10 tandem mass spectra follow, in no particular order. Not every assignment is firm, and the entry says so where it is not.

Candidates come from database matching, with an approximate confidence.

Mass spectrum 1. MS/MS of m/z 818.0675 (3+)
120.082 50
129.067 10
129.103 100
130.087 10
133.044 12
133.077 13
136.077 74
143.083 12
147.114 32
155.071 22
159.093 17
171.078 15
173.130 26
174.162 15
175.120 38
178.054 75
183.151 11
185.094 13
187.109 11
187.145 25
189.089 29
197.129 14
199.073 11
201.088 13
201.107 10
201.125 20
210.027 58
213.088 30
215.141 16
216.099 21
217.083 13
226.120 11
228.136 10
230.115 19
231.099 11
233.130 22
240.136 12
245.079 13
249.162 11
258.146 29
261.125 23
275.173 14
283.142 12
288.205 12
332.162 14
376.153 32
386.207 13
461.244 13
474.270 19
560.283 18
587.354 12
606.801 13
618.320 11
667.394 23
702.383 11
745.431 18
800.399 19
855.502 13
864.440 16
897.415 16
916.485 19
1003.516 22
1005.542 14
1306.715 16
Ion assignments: y1 147.114, y2 275.173, y4 474.270, y5 587.354, y6 702.383, y8 916.485, y9 1003.516, b2 2+ 129.103, b6 745.431, b8 1005.542, y1-NH3 130.087, y2-NH3 258.146, y3-NH3 386.207, PYA internal 332.162, PDY internal 376.153, imm. Y 136.077
Peptide: KKPDYLPYAEDESVDDLAQQK
ID confidence: 99%
Other possibilities: none
Modifications: none
Calculated mass: 2451.1805 Da
Precursor error: +0.0 ppm

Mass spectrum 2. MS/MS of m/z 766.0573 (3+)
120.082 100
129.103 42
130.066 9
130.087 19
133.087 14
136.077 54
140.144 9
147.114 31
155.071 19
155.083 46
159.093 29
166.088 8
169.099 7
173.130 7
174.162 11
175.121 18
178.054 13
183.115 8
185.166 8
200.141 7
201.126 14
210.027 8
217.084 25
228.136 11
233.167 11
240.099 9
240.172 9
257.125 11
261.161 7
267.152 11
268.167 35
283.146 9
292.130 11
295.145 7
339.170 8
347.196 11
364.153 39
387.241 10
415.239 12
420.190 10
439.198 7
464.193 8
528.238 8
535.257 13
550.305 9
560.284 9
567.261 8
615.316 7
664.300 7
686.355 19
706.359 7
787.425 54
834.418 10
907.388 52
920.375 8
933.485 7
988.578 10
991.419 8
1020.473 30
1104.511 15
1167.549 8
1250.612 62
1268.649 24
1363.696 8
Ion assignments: y1 147.114, y7 787.425, y11 1250.612, y12 1363.696, b2 155.083, b3 268.167, b4 415.239, b6 706.359, b7 834.418, b8 933.485, y1-H2O 129.103, y1-NH3 130.087, a3 240.172, a4 387.241, QV-CO internal 200.141, QV internal 228.136, IF-CO internal 233.167, QQ internal 257.125, IF internal 261.161, YQ internal 292.130, YQQ internal 420.190, FYQ internal 439.198, PDNH internal 464.193, PTEEA internal 528.238, FYQQ internal 567.261, imm. F 120.082, imm. Y 136.077
Peptide: PGIFYQQVLPDNHPTEEALK
ID confidence: 90%
Other possibilities: none
Modifications: none
Calculated mass: 2295.1535 Da
Precursor error: -1.5 ppm

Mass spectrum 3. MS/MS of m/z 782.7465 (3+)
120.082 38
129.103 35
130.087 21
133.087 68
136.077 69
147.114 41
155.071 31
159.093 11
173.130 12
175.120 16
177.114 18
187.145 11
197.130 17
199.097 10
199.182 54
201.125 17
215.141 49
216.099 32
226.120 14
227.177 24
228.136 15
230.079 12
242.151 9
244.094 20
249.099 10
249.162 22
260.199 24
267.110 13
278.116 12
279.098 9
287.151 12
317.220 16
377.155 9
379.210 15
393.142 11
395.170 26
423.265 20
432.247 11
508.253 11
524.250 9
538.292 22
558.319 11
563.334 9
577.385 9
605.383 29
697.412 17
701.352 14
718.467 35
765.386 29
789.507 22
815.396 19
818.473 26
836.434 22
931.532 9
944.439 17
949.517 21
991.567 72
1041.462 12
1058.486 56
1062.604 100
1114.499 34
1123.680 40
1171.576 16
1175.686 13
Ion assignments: y1 147.114, y2 260.199, y3 317.220, y4 432.247, y8 818.473, y1-H2O 129.103, y1-NH3 130.087, a2 215.141, imm. Y 136.077
Peptide: ELSQYISLNDNHISISVDGLK isolated at M+1
ID confidence: 65%
Other possibilities: other (35%)

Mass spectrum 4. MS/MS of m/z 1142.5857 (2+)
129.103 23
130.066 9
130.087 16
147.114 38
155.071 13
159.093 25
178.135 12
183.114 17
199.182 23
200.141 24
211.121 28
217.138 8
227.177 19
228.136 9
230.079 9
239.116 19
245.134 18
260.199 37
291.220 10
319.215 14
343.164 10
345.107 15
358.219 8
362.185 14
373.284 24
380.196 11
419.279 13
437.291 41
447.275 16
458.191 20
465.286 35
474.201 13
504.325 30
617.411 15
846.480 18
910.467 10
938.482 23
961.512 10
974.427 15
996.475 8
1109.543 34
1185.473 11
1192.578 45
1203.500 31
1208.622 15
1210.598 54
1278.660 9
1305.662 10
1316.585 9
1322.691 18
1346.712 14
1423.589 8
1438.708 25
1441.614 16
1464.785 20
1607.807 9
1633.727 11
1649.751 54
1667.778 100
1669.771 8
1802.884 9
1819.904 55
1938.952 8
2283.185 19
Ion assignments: y1 147.114, y2 260.199, y3 373.284, y4 504.325, y5 617.411, y7 846.480, y8 961.512, y12 1346.712, y16 1819.904, b2 227.177, b4 465.286, b8 938.482, b10 1109.543, b11 1210.598, b13 1438.708, b15 1667.778, y1-H2O 129.103, y1-NH3 130.087, y16-NH3 1802.884, y17-H2O 1938.952, b4-H2O 447.275, b11-H2O 1192.578, b12-H2O 1305.662, a2 199.182, a4 437.291, TH-CO internal 211.121, IM-CO internal 217.138, DN internal 230.079, TH internal 239.116, IM internal 245.134, LDN internal 343.164, DND internal 345.107, IML internal 358.219, LDND internal 458.191, PNFN(deam) internal 474.201
Peptide: IITHPNFN(deam)GNTLDNDIMLIK
ID confidence: 75%
Other possibilities: IITHPN(deam)FNGNTLDNDIMLIK (25%)
Localization is not certain.

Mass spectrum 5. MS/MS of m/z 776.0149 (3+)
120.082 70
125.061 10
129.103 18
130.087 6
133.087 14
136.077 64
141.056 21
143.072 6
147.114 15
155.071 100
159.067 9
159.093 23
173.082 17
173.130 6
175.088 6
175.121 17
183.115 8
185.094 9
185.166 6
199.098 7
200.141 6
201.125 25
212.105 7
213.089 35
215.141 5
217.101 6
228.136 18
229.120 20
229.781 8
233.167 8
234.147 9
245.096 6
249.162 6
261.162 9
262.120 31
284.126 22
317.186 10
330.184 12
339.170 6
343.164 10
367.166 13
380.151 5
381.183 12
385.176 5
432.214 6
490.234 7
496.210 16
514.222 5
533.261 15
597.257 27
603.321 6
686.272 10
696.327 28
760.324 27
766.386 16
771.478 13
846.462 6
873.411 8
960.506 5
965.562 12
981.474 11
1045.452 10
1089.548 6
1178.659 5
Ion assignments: y1 147.114, y2 234.147, y3 381.183, y4 496.210, y5 597.257, y6 760.324, y7 873.411, y9 1045.452, b2 262.120, b4 490.234, b5 603.321, b6 766.386, y1-H2O 129.103, y1-NH3 130.087, y3-CH4SO 317.186, y4-CH4SO 432.214, y5-CH4SO 533.261, y6-CH4SO 696.327, y9-H2O 2+ 514.222, b2-NH3 245.096, PDA internal 284.126, NLD internal 343.164, YTD internal 380.151, PDAT internal 385.176, imm. F 120.082, imm. Y 136.077
Peptide: FNLDLYPDATEGDLYTDM(ox)SK isolated at M+2
ID confidence: 99%
Other possibilities: none
Modifications: oxidation on M18
Calculated mass: 2323.0202 Da

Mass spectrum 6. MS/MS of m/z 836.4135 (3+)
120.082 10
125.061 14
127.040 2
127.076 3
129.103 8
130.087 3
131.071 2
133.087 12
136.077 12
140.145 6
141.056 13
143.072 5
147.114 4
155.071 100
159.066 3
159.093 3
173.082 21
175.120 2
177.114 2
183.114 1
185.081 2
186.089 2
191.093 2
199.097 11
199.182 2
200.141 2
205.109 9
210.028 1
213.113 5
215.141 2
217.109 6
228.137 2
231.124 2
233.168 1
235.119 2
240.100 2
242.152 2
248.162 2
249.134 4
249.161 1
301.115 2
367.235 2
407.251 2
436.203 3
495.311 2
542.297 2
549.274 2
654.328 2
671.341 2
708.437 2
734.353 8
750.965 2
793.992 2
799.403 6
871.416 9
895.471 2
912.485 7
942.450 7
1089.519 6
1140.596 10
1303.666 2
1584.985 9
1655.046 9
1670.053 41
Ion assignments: y1 147.114, y4 549.274, y6 734.353, y7 871.416, y8 942.450, y9 1089.519, b5 542.297, b6 671.341, b7 799.403, b8 912.485, b10 1140.596, b11 1303.666, y1-H2O 129.103, y1-NH3 130.087, GEN internal 301.115, imm. F 120.082, imm. Y 136.077
Peptide: KGENIEQILDYLFAHGQLC(cam)EK isolated at M+2
ID confidence: 90%
Other possibilities: none
Modifications: carbamidomethylation on C19
Calculated mass: 2504.2370 Da

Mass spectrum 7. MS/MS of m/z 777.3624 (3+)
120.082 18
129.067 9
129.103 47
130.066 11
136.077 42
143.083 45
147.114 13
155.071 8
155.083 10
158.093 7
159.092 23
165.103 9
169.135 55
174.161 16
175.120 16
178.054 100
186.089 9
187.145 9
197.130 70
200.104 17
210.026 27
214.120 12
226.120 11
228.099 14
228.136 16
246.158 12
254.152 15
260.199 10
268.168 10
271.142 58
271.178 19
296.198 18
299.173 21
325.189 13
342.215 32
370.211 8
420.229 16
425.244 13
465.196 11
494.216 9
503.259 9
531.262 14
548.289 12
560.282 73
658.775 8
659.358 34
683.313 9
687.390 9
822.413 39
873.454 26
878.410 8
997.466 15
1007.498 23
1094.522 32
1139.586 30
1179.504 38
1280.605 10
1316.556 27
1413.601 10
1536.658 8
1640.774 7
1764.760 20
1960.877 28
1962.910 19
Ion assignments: y1 147.114, y2 260.199, y3 420.229, y4 548.289, y7 878.410, y10 1179.504, y11 1316.556, y13 1536.658, y15 1764.760, y17 1960.877, b2 143.083, b3 214.120, b4 271.142, b5 370.211, y1-H2O 129.103, y4-NH3 531.262, a5 342.215, AAG internal 200.104, AGV internal 228.136, GVP internal 254.152, VPV internal 296.198, AAGV internal 299.173, AGVP internal 325.189, PVVE internal 425.244, imm. Y 136.077
Peptide: AAAGVPVVEGYHGEDQSDQC(cam)LK
ID confidence: 99%
Other possibilities: none
Modifications: carbamidomethylation on C20
Calculated mass: 2329.0645 Da
Precursor error: +0.4 ppm

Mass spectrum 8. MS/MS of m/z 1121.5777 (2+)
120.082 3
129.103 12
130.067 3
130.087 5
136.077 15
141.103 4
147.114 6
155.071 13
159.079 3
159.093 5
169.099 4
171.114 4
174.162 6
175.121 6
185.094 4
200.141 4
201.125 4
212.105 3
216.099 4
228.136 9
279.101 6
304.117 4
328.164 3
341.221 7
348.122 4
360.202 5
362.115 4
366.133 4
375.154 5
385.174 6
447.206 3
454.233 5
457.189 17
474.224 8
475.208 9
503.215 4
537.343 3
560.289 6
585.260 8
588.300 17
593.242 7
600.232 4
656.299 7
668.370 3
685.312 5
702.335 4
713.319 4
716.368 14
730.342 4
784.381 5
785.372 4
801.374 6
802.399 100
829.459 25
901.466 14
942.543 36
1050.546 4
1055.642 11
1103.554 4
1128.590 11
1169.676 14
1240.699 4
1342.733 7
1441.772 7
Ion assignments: y1 147.114, y7 802.399, y8 901.466, y10 1128.590, y12 1342.733, b2 159.079, b4 375.154, b5 474.224, b8 730.342, b9 801.374, y1-H2O 129.103, y1-NH3 130.087, y2-H2O 200.141, y2-NH3 201.125, y7-H2O 784.381, y7-NH3 785.372, b8-NH3 713.319, VAG internal 228.136, STD internal 304.117, AGQA internal 328.164, INL internal 341.221, PTEEQ internal 585.260
Peptide: ASTDVAGQAVTINLVPTEEQAK
ID confidence: 90%
Other possibilities: none
Modifications: none
Calculated mass: 2241.1489 Da
Precursor error: -3.6 ppm

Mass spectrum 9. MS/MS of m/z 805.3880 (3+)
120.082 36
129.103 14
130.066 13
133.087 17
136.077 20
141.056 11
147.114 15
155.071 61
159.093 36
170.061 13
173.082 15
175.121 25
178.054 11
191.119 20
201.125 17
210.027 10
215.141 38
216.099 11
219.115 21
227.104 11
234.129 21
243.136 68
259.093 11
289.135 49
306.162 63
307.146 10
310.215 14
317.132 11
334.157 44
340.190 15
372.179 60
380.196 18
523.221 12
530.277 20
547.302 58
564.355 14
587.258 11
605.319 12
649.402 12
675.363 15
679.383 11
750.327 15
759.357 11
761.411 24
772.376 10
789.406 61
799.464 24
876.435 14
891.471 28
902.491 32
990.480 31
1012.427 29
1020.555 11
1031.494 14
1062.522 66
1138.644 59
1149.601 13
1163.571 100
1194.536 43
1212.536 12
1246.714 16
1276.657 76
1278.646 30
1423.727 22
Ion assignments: y1 147.114, y5 605.319, y7 761.411, y8 876.435, y9 990.480, b2 216.099, b5 587.258, b6 750.327, b8 1012.427, b10 1212.536, y1-H2O 129.103, b10-H2O 1194.536, imm. F 120.082, imm. Y 136.077
Peptide: SQYAHYFDLSLVNN(deam)GVDETLK
ID confidence: 98%
Other possibilities: none
Modifications: deamidation on N14
Calculated mass: 2413.1438 Da
Precursor error: -0.7 ppm

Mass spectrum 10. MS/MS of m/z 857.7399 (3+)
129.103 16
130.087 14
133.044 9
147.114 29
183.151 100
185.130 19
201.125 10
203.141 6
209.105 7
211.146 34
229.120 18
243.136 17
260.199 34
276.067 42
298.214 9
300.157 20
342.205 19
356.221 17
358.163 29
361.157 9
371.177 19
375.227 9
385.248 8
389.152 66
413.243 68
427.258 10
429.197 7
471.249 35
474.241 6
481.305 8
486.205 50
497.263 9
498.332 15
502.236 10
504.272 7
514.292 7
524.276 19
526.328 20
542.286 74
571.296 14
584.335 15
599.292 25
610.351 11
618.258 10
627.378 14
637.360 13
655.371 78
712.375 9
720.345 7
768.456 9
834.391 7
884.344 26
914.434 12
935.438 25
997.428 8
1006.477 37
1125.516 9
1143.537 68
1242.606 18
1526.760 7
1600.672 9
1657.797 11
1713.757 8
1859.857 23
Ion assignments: y1 147.114, y2 260.199, y3 375.227, y4 504.272, y6 720.345, y7 834.391, y8 935.438, y9 1006.477, y10 1143.537, y11 1242.606, y14 1526.760, y15 1657.797, y17 1859.857, b2 211.146, b3 371.177, b4 486.205, b5 599.292, b6 712.375, b8 914.434, y1-H2O 129.103, y1-NH3 130.087, y10-H2O 1125.516, a2 183.151, a5 571.296, IS internal 201.125, HA internal 209.105, DL internal 229.120, C(cam)D internal 276.067, DLI internal 342.205, EDI internal 358.163, IC(cam)D internal 389.152, IC(cam)DL internal 502.236, imm. C(cam) 133.044
Peptide: PIC(cam)DLISDMGNLVHATNSEEDIK
ID confidence: 99%
Other possibilities: none
Modifications: carbamidomethylation on C3
Calculated mass: 2570.1993 Da
Precursor error: -0.5 ppm

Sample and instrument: The sample under study is from Homo sapiens. Digestion was done with trypsin. The peptides were measured on Q Exactive. These are deconvoluted peaks, so an ion of higher charge, the precursor included, can appear at its 1+ m/z.